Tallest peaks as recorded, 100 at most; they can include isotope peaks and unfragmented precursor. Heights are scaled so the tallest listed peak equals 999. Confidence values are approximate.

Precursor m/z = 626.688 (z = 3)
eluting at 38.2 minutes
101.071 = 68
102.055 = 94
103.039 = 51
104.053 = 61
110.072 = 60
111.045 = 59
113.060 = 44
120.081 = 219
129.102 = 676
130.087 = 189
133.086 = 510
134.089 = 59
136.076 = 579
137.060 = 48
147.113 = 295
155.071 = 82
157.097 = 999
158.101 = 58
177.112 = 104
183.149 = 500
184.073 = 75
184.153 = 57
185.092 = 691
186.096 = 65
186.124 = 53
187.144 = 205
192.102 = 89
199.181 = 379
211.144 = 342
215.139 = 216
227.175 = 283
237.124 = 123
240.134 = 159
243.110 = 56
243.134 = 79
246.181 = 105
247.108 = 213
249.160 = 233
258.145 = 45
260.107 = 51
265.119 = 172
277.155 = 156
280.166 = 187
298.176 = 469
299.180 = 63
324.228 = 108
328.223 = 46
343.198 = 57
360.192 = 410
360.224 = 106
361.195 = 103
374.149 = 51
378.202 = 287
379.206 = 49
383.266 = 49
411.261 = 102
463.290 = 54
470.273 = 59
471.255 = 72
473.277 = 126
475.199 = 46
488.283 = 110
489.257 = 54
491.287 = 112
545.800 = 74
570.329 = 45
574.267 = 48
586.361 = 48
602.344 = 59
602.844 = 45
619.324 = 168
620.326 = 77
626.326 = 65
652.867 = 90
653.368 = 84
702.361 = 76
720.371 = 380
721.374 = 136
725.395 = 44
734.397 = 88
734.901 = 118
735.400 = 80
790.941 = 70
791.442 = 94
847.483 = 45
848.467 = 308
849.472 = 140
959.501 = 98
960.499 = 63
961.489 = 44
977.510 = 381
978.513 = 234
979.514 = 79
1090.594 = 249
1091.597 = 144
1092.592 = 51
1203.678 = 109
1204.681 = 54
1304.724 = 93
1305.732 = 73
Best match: SPLLYTLIEKTMQNVK (confidence 0.99)
Modifications: none | Matched intensity: 88% | Protein: Transferrin receptor protein 1 (TFRC, P02786) | Position in protein: 499-514 | Stretches of unproven order: S1-P2
Matched peaks: 101.07 (imm Q), 102.06 (imm E), 104.05 (imm M), 129.10 (y1-H2O), 130.09 (y1-NH3), 136.08 (imm Y), 147.11 (y1), 157.10 (a2), 158.10 (a2 M+1), 183.15 (int(PL-CO)), 184.15 (int(PL-CO) M+1), 185.09 (b2), 186.10 (b2 M+1), 187.14 (int(TL-CO)), 199.18 (int(LL-CO)), 211.14 (int(PL)), 215.14 (int(TL)), 227.18 (int(LL)), 237.12 (int(YT-CO)), 240.13 (int(EK-H2O)), 243.11 (int(QN)), 243.13 (int(IE)), 246.18 (y2), 247.11 (int(YT-H2O)), 249.16 (int(LY-CO)), 258.15 (int(EK)), 260.11 (int(MQ)), 265.12 (int(YT)), 277.16 (int(LY)), 280.17 (b3-H2O), 298.18 (b3), 299.18 (b3 M+1), 324.23 (int(PLL)), 328.22 (int(TLI)), 343.20 (y3-NH3), 360.19 (int(LYT-H2O)), 360.22 (y3), 361.20 (int(LYT-H2O) M+1), 374.15 (int(MQN)), 378.20 (int(LYT)), 379.21 (int(LYT) M+1), 383.27 (a4), 411.26 (b4), 470.27 (y4-H2O), 471.26 (y4-NH3), 475.20 (int(TMQN)), 488.28 (y4), 489.26 (y8++), 491.29 (int(LLYT)), 545.80 (y9++), 602.34 (y10++), 602.84 (y10++ M+1), 619.32 (y5), 620.33 (y5 M+1), 652.87 (y11++), 653.37 (y11++ M+1), 702.36 (y6-H2O), 720.37 (y6), 721.37 (y6 M+1), 725.40 (y12-H2O++), 734.40 (y12++), 734.90 (y12++ M+1), 735.40 (y12++ M+2), 790.94 (y13++), 791.44 (y13++ M+1), 847.48 (y14++), 848.47 (y7), 849.47 (y7 M+1), 959.50 (y8-H2O), 960.50 (y8-H2O M+1), 977.51 (y8), 978.51 (y8 M+1), 979.51 (y8 M+2), 1090.59 (y9), 1091.60 (y9 M+1), 1092.59 (y9 M+2), 1203.68 (y10), 1204.68 (y10 M+1), 1304.72 (y11), 1305.73 (y11 M+1)

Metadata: Sample: Homo sapiens. Sample conditions: strain: EBV-transformed B-lymphoblastoid cell line; material: cells; medium: RPMI with 10% fetal calf serum; extract: HLA-DQ bound peptides, anti-DQ affinity purification and acid elution; method: nano-LC C18, Q Exactive data-dependent acquisition, positive mode. The spectra were recorded with HCD fragmentation.